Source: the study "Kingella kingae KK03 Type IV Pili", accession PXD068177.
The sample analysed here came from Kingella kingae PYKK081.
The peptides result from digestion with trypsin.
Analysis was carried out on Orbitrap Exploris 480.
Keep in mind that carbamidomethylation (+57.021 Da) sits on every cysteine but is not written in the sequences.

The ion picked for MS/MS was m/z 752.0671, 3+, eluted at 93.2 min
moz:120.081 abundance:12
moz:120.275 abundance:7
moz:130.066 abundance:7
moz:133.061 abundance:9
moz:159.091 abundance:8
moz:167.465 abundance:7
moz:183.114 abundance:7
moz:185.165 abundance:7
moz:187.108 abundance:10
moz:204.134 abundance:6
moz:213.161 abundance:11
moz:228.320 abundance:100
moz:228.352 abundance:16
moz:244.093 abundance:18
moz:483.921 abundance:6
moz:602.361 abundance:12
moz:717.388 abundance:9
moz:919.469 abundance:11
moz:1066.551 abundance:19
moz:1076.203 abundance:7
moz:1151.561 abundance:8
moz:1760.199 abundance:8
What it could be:
1) IVIFAAGTGNPFFTTDTAAALR | low, 60%
2) none of these | low, 40%
Fragment annotation:
120.081	immonium F
185.165	a2
213.161	b2
602.361	y6
717.388	y7
1066.551	y10